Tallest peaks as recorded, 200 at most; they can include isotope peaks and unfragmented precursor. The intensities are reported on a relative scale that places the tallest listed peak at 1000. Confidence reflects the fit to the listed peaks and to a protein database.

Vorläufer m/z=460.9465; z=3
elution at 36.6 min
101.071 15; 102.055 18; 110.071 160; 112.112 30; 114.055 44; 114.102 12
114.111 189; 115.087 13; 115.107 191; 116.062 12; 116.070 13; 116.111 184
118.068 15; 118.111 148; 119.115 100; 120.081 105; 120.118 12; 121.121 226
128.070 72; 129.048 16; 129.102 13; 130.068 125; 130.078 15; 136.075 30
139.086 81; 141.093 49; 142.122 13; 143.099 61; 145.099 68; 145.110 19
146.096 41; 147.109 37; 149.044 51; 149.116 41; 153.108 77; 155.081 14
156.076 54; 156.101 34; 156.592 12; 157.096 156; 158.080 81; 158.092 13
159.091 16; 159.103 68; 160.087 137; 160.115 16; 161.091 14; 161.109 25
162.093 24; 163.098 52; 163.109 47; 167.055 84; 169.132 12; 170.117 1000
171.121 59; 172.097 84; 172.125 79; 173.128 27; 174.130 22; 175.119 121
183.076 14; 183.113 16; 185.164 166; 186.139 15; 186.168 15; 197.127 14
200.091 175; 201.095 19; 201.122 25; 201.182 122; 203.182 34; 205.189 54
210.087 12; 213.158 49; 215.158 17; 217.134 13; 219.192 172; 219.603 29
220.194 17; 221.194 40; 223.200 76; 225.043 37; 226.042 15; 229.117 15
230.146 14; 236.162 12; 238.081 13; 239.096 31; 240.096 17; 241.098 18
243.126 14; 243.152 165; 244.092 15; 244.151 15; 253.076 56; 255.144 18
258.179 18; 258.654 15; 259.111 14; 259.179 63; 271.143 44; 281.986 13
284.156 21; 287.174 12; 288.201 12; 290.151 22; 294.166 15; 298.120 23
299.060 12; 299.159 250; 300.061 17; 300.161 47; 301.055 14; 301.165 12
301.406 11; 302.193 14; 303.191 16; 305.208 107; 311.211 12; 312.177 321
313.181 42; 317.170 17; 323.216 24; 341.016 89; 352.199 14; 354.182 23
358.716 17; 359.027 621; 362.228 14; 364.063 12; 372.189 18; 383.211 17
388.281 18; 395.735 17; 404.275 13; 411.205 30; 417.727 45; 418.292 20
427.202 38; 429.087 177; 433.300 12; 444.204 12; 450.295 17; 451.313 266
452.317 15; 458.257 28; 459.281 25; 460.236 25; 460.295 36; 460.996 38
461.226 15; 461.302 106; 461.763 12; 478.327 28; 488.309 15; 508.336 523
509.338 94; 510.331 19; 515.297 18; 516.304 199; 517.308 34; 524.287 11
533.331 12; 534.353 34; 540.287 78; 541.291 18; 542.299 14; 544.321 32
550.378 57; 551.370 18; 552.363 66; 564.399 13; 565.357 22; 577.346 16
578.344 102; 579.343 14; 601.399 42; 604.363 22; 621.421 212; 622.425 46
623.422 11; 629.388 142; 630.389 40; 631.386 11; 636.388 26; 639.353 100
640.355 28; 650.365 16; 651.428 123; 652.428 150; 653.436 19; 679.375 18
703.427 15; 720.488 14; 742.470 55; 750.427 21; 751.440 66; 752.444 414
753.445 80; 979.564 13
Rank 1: (itraq8)-PGGILVIDHR - near certain, 99%
Mods: an iTRAQ 8-plex tag on the N-terminus | Calculated monoisotopic mass: 1379.8192 Da | Error: -1.1 ppm | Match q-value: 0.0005 | Source protein: Glycine N-methyltransferase (C7M84_018174, A0A423SIC8) | Protein's organism: Penaeus vannamei | Observed mass: 1379.818 Da | Residues the ladder does not order: none
Peak annotations:
752.44,y6
312.18,y2
121.12,tag reporter
516.30,b3
115.11,tag reporter
114.11,tag reporter
116.11,tag reporter
110.07,imm(H)
118.11,tag reporter
629.39,b4
175.12,y1
305.21,whole tag
119.12,tag reporter
639.35,y5
753.45,y6 13C
540.29,y4
742.47,b5
313.18,y2 13C
630.39,b4 13C
427.20,y3
517.31,b3 13C
640.36,y5 13C
459.28,b2
541.29,y4 13C
294.17,y2-H2O
488.31,a3
979.56,y9
158.09,y1-NH3
120.12,tag reporter
114.10,tag reporter
156.59,y2++

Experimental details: Taxonomy: Penaeus vannamei. Experimental condition: material: hepatopancreas; treatment: white spot syndrome virus infection; time: 12 h post infection. Proteins were subjected to digestion with trypsin. The instrument in this experiment was Q Exactive HF.